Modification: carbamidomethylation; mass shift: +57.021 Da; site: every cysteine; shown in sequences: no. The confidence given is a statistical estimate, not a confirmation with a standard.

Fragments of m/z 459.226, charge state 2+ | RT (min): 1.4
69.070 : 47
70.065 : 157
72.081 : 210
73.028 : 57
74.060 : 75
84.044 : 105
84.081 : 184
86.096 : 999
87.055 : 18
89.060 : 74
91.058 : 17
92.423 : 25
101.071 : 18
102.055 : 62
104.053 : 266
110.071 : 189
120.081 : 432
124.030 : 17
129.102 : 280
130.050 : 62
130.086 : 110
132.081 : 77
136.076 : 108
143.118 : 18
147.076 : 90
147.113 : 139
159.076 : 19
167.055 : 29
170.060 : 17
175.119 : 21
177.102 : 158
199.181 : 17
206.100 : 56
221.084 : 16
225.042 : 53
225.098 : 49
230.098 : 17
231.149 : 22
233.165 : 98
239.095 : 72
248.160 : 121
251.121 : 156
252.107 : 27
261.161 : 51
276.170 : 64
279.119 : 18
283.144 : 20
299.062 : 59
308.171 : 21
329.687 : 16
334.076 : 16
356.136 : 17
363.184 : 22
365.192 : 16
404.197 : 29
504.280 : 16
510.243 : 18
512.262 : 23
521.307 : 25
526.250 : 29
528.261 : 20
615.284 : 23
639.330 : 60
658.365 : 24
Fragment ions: imm. T 74.060; imm. K-NH3 84.081; imm. L/I 86.096; imm. M 104.053; imm. F 120.081; y1-H2O 129.102; y1-NH3 130.086; imm. Y 136.076; y1 147.113; internal FI-CO 233.165; y2 248.160; a2 251.121; internal FI 261.161; b2 279.119; y3 363.184; y4 526.250; y5 639.330
Peptide call: MFIYDTK
Assignment confidence: near certain, 98%
Modified residues: none
Chemical formula: C43H64N8O12S
Calculated mass: 916.4364 Da
Intensity explained: 59%
From protein: Cysteine--tRNA ligase (cysS, P41259)
Residues: 1-7
Organism: Helicobacter pylori
Precursor neutral mass: 916.437 Da
Residues whose order the peaks leave open: M1-F2

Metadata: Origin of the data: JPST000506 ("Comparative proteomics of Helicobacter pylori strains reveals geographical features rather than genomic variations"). Sample conditions: organism: Helicobacter pylori. Proteolysis: trypsin.